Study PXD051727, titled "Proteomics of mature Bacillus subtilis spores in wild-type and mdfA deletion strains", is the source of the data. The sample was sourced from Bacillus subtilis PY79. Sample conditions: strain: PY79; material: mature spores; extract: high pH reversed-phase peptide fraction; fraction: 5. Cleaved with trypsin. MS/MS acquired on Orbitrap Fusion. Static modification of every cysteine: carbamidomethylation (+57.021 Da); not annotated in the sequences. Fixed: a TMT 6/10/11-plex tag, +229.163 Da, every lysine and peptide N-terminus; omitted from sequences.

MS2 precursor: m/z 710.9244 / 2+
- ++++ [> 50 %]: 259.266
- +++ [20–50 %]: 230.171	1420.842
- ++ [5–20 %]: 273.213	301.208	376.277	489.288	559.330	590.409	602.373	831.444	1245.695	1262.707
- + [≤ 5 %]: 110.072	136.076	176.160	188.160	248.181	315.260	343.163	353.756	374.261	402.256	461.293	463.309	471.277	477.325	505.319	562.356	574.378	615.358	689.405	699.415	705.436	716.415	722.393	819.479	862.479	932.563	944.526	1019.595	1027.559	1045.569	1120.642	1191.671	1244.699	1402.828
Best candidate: ATSLNDLTK (99%)
Modifications: only the fixed ones; Elemental formula: C56[13C]8H111N13[15N]2O20; Monoisotopic mass: 1419.8339 Da; Precursor error: +0.3 ppm; Matched intensity: 48%; Protein: Riboflavin synthase (ribE, P16440); Location: 69-77; Precursor neutral mass: 1419.834 Da
Explained peaks:
* 376.277 = y1+
* 477.325 = y2+
* 590.409 = y3+
* 705.436 = y4+
* 819.479 = y5+
* 932.563 = y6+
* 1019.595 = y7+
* 1120.642 = y8+
* 301.208 = b1+
* 402.256 = b2+
* 489.288 = b3+
* 602.373 = b4+
* 716.415 = b5+
* 831.444 = b6+
* 944.526 = b7+
* 1045.569 = b8+
* 471.277 = b3-H2O+
* 1027.559 = b8-H2O+
* 273.213 = a1+
* 374.261 = a2+
* 461.293 = a3+
* 574.378 = a4+
* 1420.842 = p+
* 343.163 = int LND
* 230.171 = intact tag
Apparently also in the isolation window: TIDYHWK/2 at m/z 710.90, with b3+ 559.330, y2+ 562.356, y3+ 699.415, b4+ 722.393, y4+ 862.479